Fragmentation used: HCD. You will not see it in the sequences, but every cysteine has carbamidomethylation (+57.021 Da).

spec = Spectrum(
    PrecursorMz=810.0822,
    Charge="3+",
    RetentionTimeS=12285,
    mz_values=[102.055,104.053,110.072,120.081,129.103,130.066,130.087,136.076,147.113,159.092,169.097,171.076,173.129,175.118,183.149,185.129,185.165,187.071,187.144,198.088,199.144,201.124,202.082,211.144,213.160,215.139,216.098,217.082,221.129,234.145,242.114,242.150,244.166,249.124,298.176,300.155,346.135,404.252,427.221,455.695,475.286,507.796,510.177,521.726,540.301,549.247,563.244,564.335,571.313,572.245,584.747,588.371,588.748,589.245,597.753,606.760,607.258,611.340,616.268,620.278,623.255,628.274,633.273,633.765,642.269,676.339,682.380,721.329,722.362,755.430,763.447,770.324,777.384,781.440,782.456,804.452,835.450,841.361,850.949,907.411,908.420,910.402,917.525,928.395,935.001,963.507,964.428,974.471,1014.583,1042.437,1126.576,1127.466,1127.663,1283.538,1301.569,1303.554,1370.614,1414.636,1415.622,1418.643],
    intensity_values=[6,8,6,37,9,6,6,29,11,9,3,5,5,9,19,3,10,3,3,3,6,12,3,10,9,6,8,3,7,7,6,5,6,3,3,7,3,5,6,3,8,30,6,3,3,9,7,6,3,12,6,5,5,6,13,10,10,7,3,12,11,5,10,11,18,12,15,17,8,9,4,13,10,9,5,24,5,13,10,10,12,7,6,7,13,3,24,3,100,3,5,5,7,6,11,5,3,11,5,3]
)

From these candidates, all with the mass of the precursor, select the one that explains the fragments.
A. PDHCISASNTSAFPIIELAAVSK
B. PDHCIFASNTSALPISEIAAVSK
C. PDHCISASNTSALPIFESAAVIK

PDHCIFASNTSALPISEIAAVSK, choice B. Matched b and y ions per candidate: 7 for A, 21 for B and 5 for C.

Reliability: 0.99
Marked peaks:
  102.055 E immonium
  110.072 H immonium
  120.081 F immonium
  129.103 y1-H2O+
  130.087 y1-NH3+
  147.113 y1+
  173.129 internal IS-CO
  183.149 internal LP-CO
  185.129 internal AL
  198.088 internal NT-H2O
  201.124 internal IS
  202.082 internal SN
  211.144 internal LP
  216.098 internal NT
  217.082 internal SE
  234.145 y2+
  242.150 internal AAV
  298.176 internal PIS
  404.252 y4+
  427.221 internal PISE
  455.695 b8-H2O++
  475.286 y5+
  507.796 y10++
  510.177 b4+
  521.726 b9++
  540.301 internal PISEI
  563.244 b10-H2O++
  564.335 y11++
  572.245 b10++
  588.371 y6+
  606.760 b11-H2O++
  607.258 b11-NH3++
  611.340 internal PISEIA
  623.255 b5+
  642.269 b12-H2O++
  770.324 b6+
  804.452 y8+
  841.361 b7+
  910.402 b8-H2O+
  917.525 y9+
  928.395 b8+
  1014.583 y10+
  1042.437 b9+
  1127.663 y11+
  1283.538 b12-H2O+
  1301.569 b12+
  1414.636 b13+